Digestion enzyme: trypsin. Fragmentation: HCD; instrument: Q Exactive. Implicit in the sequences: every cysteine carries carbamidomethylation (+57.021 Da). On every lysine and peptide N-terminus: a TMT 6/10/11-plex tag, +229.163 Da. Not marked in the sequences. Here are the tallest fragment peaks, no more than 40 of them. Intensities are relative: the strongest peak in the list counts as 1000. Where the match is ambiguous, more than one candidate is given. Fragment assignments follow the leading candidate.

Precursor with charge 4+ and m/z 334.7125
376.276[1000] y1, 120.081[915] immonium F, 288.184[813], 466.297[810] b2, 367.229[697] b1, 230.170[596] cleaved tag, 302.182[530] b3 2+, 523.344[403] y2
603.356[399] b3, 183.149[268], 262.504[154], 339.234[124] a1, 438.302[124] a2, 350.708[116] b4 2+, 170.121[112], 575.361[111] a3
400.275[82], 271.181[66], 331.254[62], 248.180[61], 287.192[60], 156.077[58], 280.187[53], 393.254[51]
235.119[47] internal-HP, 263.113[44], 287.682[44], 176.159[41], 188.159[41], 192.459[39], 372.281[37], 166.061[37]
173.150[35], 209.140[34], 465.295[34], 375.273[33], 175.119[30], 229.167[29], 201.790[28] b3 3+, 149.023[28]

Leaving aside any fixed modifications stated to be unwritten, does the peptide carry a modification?
No, none.

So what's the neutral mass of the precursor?
Evaluating 4 × (m/z − 1.00728) gives 1334.821 Da.

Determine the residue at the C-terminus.
Lysine (K)

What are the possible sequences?
HVHPLFK (0.99)

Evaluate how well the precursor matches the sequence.
-1.5 ppm, based on a calculated m/z of 334.7130.